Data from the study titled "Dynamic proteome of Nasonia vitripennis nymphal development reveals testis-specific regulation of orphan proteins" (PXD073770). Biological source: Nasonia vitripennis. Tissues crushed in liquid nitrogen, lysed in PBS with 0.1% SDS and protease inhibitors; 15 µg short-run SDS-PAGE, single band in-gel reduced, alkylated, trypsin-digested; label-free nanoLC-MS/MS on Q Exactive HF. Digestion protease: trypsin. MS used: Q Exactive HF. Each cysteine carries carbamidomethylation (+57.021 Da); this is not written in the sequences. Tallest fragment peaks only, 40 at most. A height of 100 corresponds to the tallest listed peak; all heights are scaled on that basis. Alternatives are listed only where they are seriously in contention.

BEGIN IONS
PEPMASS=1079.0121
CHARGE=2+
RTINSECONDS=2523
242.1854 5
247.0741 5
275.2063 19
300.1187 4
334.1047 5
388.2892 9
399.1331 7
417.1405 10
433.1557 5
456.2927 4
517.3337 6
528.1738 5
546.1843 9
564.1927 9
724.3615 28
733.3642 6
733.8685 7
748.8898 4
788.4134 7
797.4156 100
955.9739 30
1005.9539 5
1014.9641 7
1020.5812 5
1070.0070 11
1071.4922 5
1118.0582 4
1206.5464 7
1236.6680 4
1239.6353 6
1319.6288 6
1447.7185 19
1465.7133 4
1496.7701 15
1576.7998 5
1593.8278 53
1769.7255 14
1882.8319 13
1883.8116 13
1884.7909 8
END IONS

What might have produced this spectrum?
MDSTEPPYSEARFEEIKK
How sure: 0.99
Could also be: none found

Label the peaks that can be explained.
242.19 [internal IK], 247.07 [b2], 275.21 [y2], 334.10 [b3], 388.29 [y3], 417.14 [b4-H2O], 433.16 [internal DSTE], 517.33 [y4], 546.18 [b5-H2O], 564.19 [b5], 748.89 [y12++], 788.41 [y13-H2O++], 797.42 [y13++], 955.97 [y16++], 1005.95 [b17++], 1020.58 [y8], 1070.01 [precursor-H2O++], 1236.67 [y10], 1496.77 [y12], 1576.80 [y13-NH3], 1593.83 [y13], 1769.73 [b15], 1882.83 [b16]

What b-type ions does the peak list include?
b2, b3, b5, b15, b16 and b17.

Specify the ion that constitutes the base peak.
The peak at m/z 797.4156 belongs to y13++, i.e. the last 13 residues (PPYSEARFEEIKK), charge 2+.

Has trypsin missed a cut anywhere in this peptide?
Number missed: 2, directly after R12 and K17.